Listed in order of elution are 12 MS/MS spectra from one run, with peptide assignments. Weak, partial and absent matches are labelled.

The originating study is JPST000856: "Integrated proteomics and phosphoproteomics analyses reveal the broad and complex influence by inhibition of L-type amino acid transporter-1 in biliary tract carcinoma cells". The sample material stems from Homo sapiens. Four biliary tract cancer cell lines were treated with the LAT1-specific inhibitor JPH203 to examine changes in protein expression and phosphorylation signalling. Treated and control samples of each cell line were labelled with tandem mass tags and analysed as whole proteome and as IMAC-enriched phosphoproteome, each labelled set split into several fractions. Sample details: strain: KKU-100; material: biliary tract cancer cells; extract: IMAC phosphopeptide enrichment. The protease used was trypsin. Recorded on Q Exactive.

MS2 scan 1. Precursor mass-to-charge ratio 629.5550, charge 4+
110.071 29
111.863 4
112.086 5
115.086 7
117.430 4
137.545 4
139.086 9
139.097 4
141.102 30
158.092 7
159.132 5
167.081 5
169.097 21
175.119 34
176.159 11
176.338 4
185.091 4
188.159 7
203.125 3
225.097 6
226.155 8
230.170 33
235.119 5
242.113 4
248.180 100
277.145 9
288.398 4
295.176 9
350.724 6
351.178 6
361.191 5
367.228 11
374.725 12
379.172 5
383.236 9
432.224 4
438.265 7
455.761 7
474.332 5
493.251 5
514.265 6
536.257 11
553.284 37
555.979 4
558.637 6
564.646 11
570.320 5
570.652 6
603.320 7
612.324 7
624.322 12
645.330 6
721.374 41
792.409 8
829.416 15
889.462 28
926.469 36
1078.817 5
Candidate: (+229.16)-HASSS(+79.97)PES(+79.97)PK(+229.16)PAPAPGSHR
Confidence in the match: fair
Could also be: (+229.16)-HASS(+79.97)S(+79.97)PESPK(+229.16)PAPAPGSHR, speculative; (+229.16)-HAS(+79.97)SSPES(+79.97)PK(+229.16)PAPAPGSHR, speculative; (+229.16)-HAS(+79.97)SS(+79.97)PESPK(+229.16)PAPAPGSHR, speculative
Same sequence; the site is what is uncertain.
Fragment annotation under the best match:
mz,ion
110.071,immonium H
112.086,immonium R-17
158.092,y(1)-17
175.119,y(1)
230.170,cleaved tag
242.113,int. PGS
277.145,y(5)^2
361.191,y(7)^2
367.228,b(1)
379.172,int. PGSH
438.265,b(2)
536.257,y(5)-17
553.284,y(5)
612.324,b(4)
624.322,y(6)
721.374,y(7)
792.409,y(8)
889.462,y(9)

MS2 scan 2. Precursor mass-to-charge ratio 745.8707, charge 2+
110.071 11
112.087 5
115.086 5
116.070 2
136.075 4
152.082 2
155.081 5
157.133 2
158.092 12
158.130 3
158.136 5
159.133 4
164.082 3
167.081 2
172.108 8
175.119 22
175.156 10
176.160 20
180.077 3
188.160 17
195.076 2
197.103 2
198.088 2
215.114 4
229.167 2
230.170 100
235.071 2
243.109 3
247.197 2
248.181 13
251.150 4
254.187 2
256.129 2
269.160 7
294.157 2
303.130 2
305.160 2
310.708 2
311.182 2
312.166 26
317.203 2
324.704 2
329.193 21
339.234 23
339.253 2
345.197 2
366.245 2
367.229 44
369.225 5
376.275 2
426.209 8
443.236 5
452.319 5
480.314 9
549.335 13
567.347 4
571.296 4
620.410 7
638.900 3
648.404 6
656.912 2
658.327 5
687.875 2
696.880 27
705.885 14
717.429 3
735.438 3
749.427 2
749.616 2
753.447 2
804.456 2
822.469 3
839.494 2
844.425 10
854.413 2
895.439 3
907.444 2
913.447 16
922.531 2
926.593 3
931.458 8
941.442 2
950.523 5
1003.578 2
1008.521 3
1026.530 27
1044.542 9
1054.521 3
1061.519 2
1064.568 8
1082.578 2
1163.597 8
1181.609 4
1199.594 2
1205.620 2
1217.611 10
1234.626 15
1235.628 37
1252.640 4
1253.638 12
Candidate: (+229.16)-HLS(+79.97)VSSQNPGR
Confidence in the match: good
Order not fixed by the main ion series: V4-S5, P9-G10
Fragment annotation:
mz,ion
110.071,immonium H
112.087,immonium R-17
155.081,int. PG
158.092,y(1)-17
175.119,y(1)
215.114,y(2)-17
230.170,cleaved tag
243.109,int. QN
303.130,int. SSQ
311.182,y(3)-18
312.166,y(3)-17
329.193,y(3)
339.234,a(1)
367.229,b(1)
426.209,y(4)-17
443.236,y(4)
452.319,a(2)
480.314,b(2)
549.335,b(3)-98
571.296,y(5)
648.404,b(4)-98
658.327,y(6)
696.880,precursor-98^2
735.438,b(5)-98
822.469,b(6)-98
844.425,y(8)
913.447,y(9)-98
950.523,b(7)-98
1026.530,y(10)-98
1064.568,b(8)-98

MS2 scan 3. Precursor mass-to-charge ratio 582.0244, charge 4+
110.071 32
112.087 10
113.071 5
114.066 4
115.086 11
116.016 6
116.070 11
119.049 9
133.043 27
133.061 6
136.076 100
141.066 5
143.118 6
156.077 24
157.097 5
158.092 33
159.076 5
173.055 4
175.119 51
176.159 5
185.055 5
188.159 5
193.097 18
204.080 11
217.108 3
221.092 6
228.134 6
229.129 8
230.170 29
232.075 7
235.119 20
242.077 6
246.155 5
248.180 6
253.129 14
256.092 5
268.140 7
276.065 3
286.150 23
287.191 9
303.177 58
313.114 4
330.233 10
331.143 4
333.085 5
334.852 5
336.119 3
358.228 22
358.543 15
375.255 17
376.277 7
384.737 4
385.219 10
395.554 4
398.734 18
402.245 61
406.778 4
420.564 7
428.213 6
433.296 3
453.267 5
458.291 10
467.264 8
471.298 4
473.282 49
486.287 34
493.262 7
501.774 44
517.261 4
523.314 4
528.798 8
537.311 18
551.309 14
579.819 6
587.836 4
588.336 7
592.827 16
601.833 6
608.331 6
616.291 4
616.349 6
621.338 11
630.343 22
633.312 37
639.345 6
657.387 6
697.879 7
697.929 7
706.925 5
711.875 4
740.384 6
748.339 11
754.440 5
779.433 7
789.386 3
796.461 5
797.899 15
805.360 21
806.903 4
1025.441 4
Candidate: (+229.16)-GAQPGRHS(+79.97)VTGYGDC(+57.02)AVGAR
Confidence in the match: firm
Order not fixed by the main ion series: P4-R6, S8-T10, G11-Y12
Fragment annotation:
mz,ion
110.071,immonium H
112.087,immonium R-17
133.043,immonium C(cam)
136.076,immonium Y
141.066,int. TG-18
157.097,int. VG
158.092,y(1)-17
159.076,int. TG
173.055,int. GD
175.119,y(1)
193.097,int. GY-28
204.080,int. C(+57.02)A-28
221.092,int. GY
228.134,int. AVG
229.129,y(2)-17
230.170,cleaved tag
232.075,int. C(+57.02)A
246.155,y(2)
276.065,int. DC(+57.02)
286.150,y(3)-17
287.191,b(1)
303.177,y(3)
330.233,a(2)
331.143,int. C(+57.02)AV
333.085,int. GDC(+57.02)
336.119,int. YGD
358.228,b(2)
385.219,y(4)-17
398.734,b(6)^2
402.245,y(4)
458.291,a(3)
467.264,b(7)^2
473.282,y(5)
486.287,b(3)
501.774,b(8)-98^2
551.309,b(9)-98^2
601.833,b(10)-98^2
616.291,y(6)-17
630.343,b(11)-98^2
633.312,y(6)
711.875,b(12)-98^2
740.384,b(13)-98^2
748.339,y(7)
779.433,b(6)-17
796.461,b(6)
797.899,b(14)-98^2
805.360,y(8)
1025.441,y(10)

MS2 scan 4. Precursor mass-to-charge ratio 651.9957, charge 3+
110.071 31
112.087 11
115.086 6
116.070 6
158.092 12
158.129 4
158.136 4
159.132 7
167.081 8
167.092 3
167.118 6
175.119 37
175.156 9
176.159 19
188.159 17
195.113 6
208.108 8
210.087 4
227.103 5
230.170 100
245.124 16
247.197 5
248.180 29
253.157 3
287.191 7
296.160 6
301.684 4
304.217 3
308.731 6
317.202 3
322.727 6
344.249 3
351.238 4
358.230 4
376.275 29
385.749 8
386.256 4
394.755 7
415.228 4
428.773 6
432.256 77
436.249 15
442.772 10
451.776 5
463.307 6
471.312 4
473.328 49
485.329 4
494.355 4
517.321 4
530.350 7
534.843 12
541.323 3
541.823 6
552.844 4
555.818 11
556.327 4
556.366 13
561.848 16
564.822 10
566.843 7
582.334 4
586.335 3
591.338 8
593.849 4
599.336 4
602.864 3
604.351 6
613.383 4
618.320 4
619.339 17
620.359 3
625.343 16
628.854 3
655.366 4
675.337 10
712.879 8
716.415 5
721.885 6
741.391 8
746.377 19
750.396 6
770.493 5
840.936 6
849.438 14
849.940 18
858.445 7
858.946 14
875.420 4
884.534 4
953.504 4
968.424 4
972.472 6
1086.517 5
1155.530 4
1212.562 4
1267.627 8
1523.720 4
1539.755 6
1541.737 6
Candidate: (+229.16)-GK(+229.16)GS(+79.97)GGPEAGADGLSR
Confidence in the match: firm
Order not fixed by the main ion series: A11-D12, G13-S15
Fragment annotation:
mz,ion
112.087,immonium R-17
158.092,y(1)-17
175.119,y(1)
230.170,cleaved tag
245.124,y(2)-17
287.191,b(1)
322.727,b(2)^2
351.238,b(3)^2
385.749,b(4)-98^2
415.228,y(4)-17
432.256,y(4)
442.772,b(6)-98^2
555.818,b(8)-98^2
591.338,b(9)-98^2
618.320,y(6)
619.339,precursor-98^3
655.366,b(11)-98^2
675.337,y(7)
712.879,b(12)-98^2
741.391,b(13)-98^2
746.377,y(8)
770.493,b(4)-98
875.420,y(9)
884.534,b(6)-98
972.472,y(10)
1086.517,y(12)
1155.530,y(13)-98
1212.562,y(14)-98

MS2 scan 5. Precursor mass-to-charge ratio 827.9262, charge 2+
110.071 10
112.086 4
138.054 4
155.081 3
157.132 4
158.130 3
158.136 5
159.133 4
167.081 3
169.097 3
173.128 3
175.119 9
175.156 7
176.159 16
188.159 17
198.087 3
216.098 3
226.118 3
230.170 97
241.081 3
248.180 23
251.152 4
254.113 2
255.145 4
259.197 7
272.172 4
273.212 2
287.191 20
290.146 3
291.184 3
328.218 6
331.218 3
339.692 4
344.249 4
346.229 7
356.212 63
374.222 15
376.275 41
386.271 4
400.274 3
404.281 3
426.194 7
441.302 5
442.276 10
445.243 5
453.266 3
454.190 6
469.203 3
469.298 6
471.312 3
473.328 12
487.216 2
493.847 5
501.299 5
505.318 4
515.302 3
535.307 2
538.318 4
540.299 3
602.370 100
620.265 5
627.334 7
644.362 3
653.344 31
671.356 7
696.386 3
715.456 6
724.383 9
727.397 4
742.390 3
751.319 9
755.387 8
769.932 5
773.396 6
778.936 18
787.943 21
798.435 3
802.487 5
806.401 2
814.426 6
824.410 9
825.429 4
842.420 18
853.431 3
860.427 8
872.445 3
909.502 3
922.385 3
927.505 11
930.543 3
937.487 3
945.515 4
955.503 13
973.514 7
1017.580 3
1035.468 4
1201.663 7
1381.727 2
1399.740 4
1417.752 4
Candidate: (+229.16)-GS(+79.97)PSSQSIPEK(+229.16)
Confidence in the match: firm
Order not fixed by the main ion series: P3-S4
Fragment annotation:
mz,ion
230.170,cleaved tag
259.197,a(1)
287.191,b(1)
356.212,b(2)-98
376.275,y(1)
426.194,a(2)
453.266,b(3)-98
454.190,b(2)
487.216,int. PSSQS
505.318,y(2)
540.299,b(4)-98
602.370,y(3)
620.265,b(4)-18
627.334,b(5)-98
715.456,y(4)
755.387,b(6)-98
778.936,precursor-98^2
802.487,y(5)
842.420,b(7)-98
922.385,b(7)-18
930.543,y(6)
955.503,b(8)-98
1017.580,y(7)
1035.468,b(8)-18
1201.663,y(9)

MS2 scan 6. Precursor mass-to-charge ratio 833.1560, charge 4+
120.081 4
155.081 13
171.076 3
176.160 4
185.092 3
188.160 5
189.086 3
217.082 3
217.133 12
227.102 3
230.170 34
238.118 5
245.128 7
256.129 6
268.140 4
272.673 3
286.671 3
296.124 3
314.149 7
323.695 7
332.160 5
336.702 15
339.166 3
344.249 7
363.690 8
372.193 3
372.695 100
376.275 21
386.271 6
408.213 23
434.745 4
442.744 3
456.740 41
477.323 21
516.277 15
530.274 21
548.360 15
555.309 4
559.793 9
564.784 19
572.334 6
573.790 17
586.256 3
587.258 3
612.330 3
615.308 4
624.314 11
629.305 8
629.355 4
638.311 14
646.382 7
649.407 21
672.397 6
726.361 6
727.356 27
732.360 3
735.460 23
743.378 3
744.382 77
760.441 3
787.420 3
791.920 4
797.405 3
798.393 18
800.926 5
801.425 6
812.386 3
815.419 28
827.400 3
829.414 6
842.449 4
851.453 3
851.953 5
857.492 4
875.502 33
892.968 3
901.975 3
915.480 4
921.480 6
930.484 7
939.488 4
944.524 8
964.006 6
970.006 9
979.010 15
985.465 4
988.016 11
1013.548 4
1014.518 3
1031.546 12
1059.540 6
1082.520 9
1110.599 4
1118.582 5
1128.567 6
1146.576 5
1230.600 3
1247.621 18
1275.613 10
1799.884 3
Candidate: (+229.16)-RGEGDAPFSEPGTTSTQRPSS(+79.97)PETATK(+229.16)
Confidence in the match: good
Could also be: (+229.16)-RGEGDAPFSEPGTTSTQRPS(+79.97)SPETATK(+229.16), speculative
Same sequence; the site is what is uncertain.
Order not fixed by the main ion series: G2-E3, P11-T13, T14-S21, P22-E23
Fragment annotation under the best match:
mz,ion
120.081,immonium F
155.081,int. PG
171.076,int. TS-18
185.092,int. PS
189.086,int. TS
217.082,int. SE
217.133,int. PF-28
227.102,int. EP
230.170,cleaved tag
238.118,int. PGT-18
245.128,int. PF
256.129,int. PGT
286.671,b(3)^2
314.149,int. PFS-18
332.160,int. PFS
363.690,b(5)-18^2
372.695,b(5)^2
376.275,y(1)
386.271,b(1)
408.213,b(6)^2
456.740,b(7)^2
477.323,y(2)
516.277,y(8)-98^2
530.274,b(8)^2
548.360,y(3)
555.309,b(3)-17
564.784,b(9)-18^2
572.334,b(3)
573.790,b(9)^2
612.330,b(4)-17
629.305,b(10)-18^2
629.355,b(4)
638.311,b(10)^2
649.407,y(4)
727.356,b(5)-17
744.382,b(5)
760.441,y(5)-18
787.420,a(6)
797.405,b(6)-18
798.393,b(6)-17
800.926,y(13)-98^2
801.425,y(13)-98^2 M+1
815.419,b(6)
851.453,y(14)-98^2
851.953,y(14)-98^2 M+1
857.492,y(6)-18
875.502,y(6)
901.975,y(15)-98^2
930.484,y(16)-98^2
944.524,y(7)-98
979.010,y(17)-98^2
1031.546,y(8)-98
1059.540,b(8)
1118.582,a(9)
1128.567,b(9)-18
1146.576,b(9)
1247.621,a(10)
1275.613,b(10)
1799.884,y(14)

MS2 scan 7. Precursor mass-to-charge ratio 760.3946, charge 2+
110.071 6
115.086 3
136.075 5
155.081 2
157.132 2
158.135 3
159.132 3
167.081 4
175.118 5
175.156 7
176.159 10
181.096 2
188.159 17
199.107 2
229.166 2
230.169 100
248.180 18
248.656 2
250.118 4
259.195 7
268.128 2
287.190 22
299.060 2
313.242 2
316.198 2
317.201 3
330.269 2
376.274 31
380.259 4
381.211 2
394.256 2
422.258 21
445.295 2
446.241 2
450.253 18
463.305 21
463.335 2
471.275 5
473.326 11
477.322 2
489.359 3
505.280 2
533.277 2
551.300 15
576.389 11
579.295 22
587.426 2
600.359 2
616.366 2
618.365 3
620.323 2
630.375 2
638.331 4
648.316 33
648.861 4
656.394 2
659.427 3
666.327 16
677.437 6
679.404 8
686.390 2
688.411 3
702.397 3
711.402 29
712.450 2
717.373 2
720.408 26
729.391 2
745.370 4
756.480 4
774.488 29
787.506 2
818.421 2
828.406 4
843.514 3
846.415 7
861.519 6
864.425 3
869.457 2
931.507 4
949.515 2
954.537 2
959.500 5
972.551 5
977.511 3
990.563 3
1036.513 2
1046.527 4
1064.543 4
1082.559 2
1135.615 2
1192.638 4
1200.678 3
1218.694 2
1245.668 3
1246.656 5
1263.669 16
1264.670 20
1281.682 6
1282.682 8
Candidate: (+229.16)-GYES(+79.97)PTLSK(+229.16)
Confidence in the match: firm
Order not fixed by the main ion series: none
Fragment annotation:
mz,ion
136.075,immonium Y
181.096,int. PT-18
199.107,int. PT
230.169,cleaved tag
259.195,a(1)
287.190,b(1)
376.274,y(1)
422.258,a(2)
445.295,y(2)-18
450.253,b(2)
463.305,y(2)
551.300,a(3)
576.389,y(3)
579.295,b(3)
648.316,b(4)-98
659.427,y(4)-18
677.437,y(4)
711.402,precursor-98^2
745.370,b(5)-98
756.480,y(5)-18
774.488,y(5)
843.514,y(6)-98
846.415,b(6)-98
959.500,b(7)-98
972.551,y(7)-98
1046.527,b(8)-98
1135.615,y(8)-98

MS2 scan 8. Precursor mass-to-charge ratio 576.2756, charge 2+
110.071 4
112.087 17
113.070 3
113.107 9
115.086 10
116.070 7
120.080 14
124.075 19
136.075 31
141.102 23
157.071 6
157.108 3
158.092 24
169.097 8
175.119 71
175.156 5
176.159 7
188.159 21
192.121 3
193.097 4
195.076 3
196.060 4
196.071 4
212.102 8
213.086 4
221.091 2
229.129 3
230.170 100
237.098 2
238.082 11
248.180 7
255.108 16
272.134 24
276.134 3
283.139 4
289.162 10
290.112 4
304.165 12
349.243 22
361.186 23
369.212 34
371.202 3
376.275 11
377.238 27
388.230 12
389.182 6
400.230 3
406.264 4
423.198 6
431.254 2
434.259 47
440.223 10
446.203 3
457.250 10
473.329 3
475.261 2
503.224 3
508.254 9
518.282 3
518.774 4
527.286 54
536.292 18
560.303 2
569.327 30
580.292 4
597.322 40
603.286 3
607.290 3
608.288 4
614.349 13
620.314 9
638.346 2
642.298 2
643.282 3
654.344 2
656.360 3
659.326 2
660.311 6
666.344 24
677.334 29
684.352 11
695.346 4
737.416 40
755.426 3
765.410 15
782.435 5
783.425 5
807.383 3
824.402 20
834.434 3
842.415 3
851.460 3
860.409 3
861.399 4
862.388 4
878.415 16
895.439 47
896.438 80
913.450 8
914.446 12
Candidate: (+229.16)-FGYS(+79.97)VNR
Confidence in the match: firm
Order not fixed by the main ion series: none
Fragment annotation:
mz,ion
112.087,immonium R-17
120.080,immonium F
136.075,immonium Y
157.108,y(1)-18
158.092,y(1)-17
175.119,y(1)
229.129,y(4)-98^2
230.170,cleaved tag
272.134,y(2)-17
289.162,y(2)
349.243,a(1)
371.202,y(3)-17
377.238,b(1)
388.230,y(3)
406.264,a(2)
434.259,b(2)
457.250,y(4)-98
527.286,precursor-98^2
569.327,a(3)
597.322,b(3)
620.314,y(5)-98
666.344,b(4)-98
677.334,y(6)-98
765.410,b(5)-98

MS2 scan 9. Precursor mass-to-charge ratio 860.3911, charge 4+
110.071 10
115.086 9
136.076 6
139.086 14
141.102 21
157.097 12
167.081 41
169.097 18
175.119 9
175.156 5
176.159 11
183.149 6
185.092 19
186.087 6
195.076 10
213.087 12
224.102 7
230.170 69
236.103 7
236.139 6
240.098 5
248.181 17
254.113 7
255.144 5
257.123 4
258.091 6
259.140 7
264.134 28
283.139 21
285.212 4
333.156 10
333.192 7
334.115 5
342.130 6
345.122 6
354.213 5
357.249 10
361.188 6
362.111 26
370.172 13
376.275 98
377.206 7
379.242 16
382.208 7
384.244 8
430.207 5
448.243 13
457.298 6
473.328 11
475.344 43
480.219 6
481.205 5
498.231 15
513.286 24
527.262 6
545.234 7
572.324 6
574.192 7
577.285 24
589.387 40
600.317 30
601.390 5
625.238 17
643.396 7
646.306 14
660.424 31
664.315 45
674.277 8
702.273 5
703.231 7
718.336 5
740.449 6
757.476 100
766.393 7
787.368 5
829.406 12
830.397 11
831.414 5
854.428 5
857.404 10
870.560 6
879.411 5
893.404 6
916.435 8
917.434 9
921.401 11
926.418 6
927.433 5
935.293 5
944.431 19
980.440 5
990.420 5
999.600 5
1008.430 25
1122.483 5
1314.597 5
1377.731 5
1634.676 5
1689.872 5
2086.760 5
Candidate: (+229.16)-M(+15.99)AESPC(+57.02)SPSGQQPPS(+79.97)PPS(+79.97)PDELPANVK(+229.16)
Confidence in the match: tentative
Could also be: (+229.16)-M(+15.99)AESPC(+57.02)SPS(+79.97)GQQPPS(+79.97)PPSPDELPANVK(+229.16), speculative; (+229.16)-M(+15.99)AESPC(+57.02)SPS(+79.97)GQQPPSPPS(+79.97)PDELPANVK(+229.16), speculative
Same sequence; the site is what is uncertain.
Fragment annotation under the best match:
mz,ion
230.170,cleaved tag
283.139,int. PAN
342.130,int. PDE
345.122,int. SPC(+57.02)
362.111,int. PPS(+79.97)
370.172,int. PSGQ
376.275,y(1)
377.206,b(1)
379.242,y(5)^2
382.208,int. PANV
384.244,b(2)-64
448.243,b(2)
475.344,y(2)
498.231,int. PSGQQ
513.286,b(3)-64
574.192,int. PPS(+79.97)PD
577.285,b(3)
589.387,y(3)
600.317,b(4)-64
643.396,y(4)-17
646.306,b(4)-18
660.424,y(4)
664.315,b(4)
703.231,int. PPS(+79.97)PDE
740.449,y(5)-17
757.476,y(5)
857.404,b(6)-64
870.560,y(6)
893.404,a(6)
921.401,b(6)
944.431,b(7)-64
980.440,a(7)
990.420,b(7)-18
999.600,y(7)
1008.430,b(7)

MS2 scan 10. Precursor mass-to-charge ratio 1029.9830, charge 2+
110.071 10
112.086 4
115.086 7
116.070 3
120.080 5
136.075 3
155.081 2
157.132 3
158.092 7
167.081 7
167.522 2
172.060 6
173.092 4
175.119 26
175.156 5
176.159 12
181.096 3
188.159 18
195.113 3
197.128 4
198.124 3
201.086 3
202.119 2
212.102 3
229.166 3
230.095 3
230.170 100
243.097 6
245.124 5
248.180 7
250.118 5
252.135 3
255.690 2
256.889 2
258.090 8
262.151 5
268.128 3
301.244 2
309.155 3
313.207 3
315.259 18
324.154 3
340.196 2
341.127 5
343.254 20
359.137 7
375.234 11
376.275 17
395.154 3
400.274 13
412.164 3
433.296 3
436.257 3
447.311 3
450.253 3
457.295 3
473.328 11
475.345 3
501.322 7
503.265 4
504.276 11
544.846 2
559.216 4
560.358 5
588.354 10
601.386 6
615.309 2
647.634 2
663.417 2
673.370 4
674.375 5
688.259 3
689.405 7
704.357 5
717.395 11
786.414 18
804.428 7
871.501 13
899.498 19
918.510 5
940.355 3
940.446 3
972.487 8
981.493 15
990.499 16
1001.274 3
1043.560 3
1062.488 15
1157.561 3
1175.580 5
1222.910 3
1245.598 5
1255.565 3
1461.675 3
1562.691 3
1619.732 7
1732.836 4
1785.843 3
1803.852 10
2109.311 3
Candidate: (+229.16)-LGTSES(+79.97)LPC(+57.02)TAEELSR
Confidence in the match: firm
Order not fixed by the main ion series: P8-T10, A11-E12
Fragment annotation:
mz,ion
112.086,immonium R-17
158.092,y(1)-17
175.119,y(1)
230.170,cleaved tag
245.124,y(2)-17
262.151,y(2)
315.259,a(1)
341.127,int. PC(+57.02)T-18
343.254,b(1)
359.137,int. PC(+57.02)T
375.234,y(3)
400.274,b(2)
473.328,a(3)
501.322,b(3)
504.276,y(4)
559.216,int. PC(+57.02)TAE
560.358,a(4)
588.354,b(4)
615.309,y(5)-18
688.259,int. PC(+57.02)TAEE
689.405,a(5)
704.357,y(6)
717.395,b(5)
786.414,b(6)-98
899.498,b(7)-98
1062.488,y(9)
1157.561,y(10)-18
1175.580,y(10)

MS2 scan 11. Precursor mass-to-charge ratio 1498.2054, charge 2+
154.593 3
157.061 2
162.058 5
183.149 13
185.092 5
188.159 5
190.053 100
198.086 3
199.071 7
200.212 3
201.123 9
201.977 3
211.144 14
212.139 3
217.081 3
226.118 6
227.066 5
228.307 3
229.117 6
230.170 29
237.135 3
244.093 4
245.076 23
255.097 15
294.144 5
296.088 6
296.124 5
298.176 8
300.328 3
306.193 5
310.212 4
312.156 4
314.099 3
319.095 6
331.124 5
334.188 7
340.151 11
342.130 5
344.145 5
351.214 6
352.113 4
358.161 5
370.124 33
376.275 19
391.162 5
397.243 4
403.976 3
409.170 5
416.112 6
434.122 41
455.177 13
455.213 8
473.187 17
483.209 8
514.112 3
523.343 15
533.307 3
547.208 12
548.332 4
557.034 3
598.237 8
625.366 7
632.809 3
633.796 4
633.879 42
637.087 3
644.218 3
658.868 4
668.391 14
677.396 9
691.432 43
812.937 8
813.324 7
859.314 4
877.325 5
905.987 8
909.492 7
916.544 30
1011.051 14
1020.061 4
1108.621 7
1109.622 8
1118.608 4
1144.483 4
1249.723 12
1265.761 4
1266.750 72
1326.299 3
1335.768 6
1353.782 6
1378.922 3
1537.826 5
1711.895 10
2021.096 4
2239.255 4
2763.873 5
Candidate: (+42.01)-M(+15.99)EDLDQSPLVSSSDS(+79.97)PPRPQPAFK(+229.16)
Confidence in the match: tentative
Could also be: (+42.01)-M(+15.99)EDLDQSPLVSSS(+79.97)DSPPRPQPAFK(+229.16), tentative; (+42.01)-M(+15.99)EDLDQSPLVSS(+79.97)SDSPPRPQPAFK(+229.16), speculative
Same sequence; the site is what is uncertain.
Fragment annotation under the best match:
mz,ion
162.058,a(1)
183.149,int. PL-28
185.092,int. SP
190.053,b(1)
201.123,int. DL-28
211.144,int. PL
217.081,int. ED-28
226.118,int. PQ
227.066,int. ED-18
229.117,int. DL
230.170,cleaved tag
244.093,int. DQ
245.076,int. ED
255.097,b(2)-64
298.176,int. SPL
310.212,int. PLV
319.095,b(2)
331.124,int. DQS
340.151,int. EDL-18
344.145,int. DLD
351.214,int. PPR
358.161,int. EDL
370.124,b(3)-64
376.275,y(1)
397.243,int. SPLV
416.112,b(3)-18
434.122,b(3)
473.187,int. EDLD
483.209,b(4)-64
523.343,y(2)
547.208,b(4)
598.237,b(5)-64
644.218,b(5)-18
691.432,y(4)
812.937,y(13)-98^2
813.324,b(7)-64
859.314,b(7)-18
877.325,b(7)
905.987,y(15)-98^2
916.544,y(6)
1011.051,y(17)-98^2
1118.608,y(19)-98^2
1144.483,b(20)-17^2
1249.723,y(9)-17
1266.750,y(9)
1335.768,y(10)-98
1537.826,y(12)-98
1711.895,y(14)-98
2021.096,y(17)-98

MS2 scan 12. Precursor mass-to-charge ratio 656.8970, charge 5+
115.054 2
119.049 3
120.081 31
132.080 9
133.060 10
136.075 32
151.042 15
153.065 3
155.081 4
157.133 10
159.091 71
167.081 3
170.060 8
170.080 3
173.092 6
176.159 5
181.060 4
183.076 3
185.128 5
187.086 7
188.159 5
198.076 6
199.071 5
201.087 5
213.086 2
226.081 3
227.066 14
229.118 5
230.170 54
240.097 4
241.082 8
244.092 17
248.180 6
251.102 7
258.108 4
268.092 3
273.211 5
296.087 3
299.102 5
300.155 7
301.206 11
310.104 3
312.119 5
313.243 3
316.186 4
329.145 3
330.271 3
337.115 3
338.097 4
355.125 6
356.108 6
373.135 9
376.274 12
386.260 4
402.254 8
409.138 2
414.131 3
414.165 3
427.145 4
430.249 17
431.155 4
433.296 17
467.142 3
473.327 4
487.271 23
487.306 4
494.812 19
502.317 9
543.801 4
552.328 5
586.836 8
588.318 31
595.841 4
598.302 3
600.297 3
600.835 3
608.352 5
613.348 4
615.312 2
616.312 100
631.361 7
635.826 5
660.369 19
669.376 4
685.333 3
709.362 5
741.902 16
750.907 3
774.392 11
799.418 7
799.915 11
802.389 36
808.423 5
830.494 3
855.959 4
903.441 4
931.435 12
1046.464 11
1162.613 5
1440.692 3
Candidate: (+229.16)-AEGEWEDQEALDYFS(+79.97)DK(+229.16)ES(+79.97)GK(+229.16)
Confidence in the match: tentative
Could also be: (+229.16)-AEGEWEDQEALDY(+79.97)FSDK(+229.16)ES(+79.97)GK(+229.16), tentative
Same sequence; the site is what is uncertain.
Fragment annotation under the best match:
mz,ion
120.081,immonium F
136.075,immonium Y
157.133,int. AL-28
159.091,immonium W
173.092,int. EA-28
183.076,int. EA-18
185.128,int. AL
201.087,int. EA
229.118,int. LD
230.170,cleaved tag
240.097,int. QE-18
244.092,int. DQ
258.108,int. QE
273.211,a(1)
300.155,int. ALD
301.206,b(1)
316.186,y(4)-98^2
329.145,int. QEA
355.125,int. EDQ-18
373.135,int. EDQ
376.274,y(1)
402.254,a(2)
430.249,b(2)
431.155,int. WED
433.296,y(2)
487.271,b(3)
487.306,int. K(+229.16)E
494.812,y(5)-98^2
502.317,y(3)-98
543.801,y(5)^2
552.328,y(6)-98^2
588.318,a(4)
598.302,b(4)-18
600.297,y(3)
616.312,b(4)
631.361,y(4)-98
635.826,y(7)-98^2
709.362,y(8)-98^2
774.392,a(5)
802.389,b(5)
903.441,a(6)
931.435,b(6)
1046.464,b(7)